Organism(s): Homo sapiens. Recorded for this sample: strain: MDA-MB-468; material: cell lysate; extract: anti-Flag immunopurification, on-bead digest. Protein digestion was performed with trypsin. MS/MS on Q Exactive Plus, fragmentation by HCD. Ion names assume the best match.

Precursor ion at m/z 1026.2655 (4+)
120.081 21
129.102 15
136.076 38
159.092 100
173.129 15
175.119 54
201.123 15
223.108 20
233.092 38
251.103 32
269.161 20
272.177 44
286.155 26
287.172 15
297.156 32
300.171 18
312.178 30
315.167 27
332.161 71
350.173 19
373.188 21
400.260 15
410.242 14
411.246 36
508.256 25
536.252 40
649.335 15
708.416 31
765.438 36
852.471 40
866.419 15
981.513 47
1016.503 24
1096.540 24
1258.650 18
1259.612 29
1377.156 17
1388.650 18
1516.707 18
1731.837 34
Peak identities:
m/z 159.092: imm W
m/z 332.161: b3-H2O
m/z 175.119: y1
m/z 981.513: y9
m/z 272.177: int(WI-CO)
m/z 536.252: b4
m/z 852.471: y8
m/z 233.092: b2-H2O
m/z 136.076: imm Y
m/z 765.438: y7
m/z 411.246: y3
m/z 1731.837: y15
m/z 251.103: b2
m/z 708.416: y6
m/z 312.178: y2
m/z 1259.612: y11
m/z 315.167: int(GGSI)
m/z 286.155: int(VW)
m/z 508.256: a4
m/z 1096.540: y10
m/z 120.081: imm F
m/z 373.188: int(SVW)
m/z 223.108: a2
m/z 350.173: b3
m/z 300.171: int(WI)
m/z 1388.650: y12
m/z 1516.707: y13
m/z 866.419: y15++
m/z 173.129: int(SI-CO)
m/z 201.123: int(SI)
Proposed peptide: YSVWVGGSILASLSTFQQM[Oxidation]WISKQEYDESGPSIVHR 0.90
Monoisotopic mass: 4100.9942 Da
Error: +9.4 ppm
Precursor neutral mass: 4101.033 Da
Order not shown by the fragments: Y1-S2, V5-I21, S22-K23, P31-I33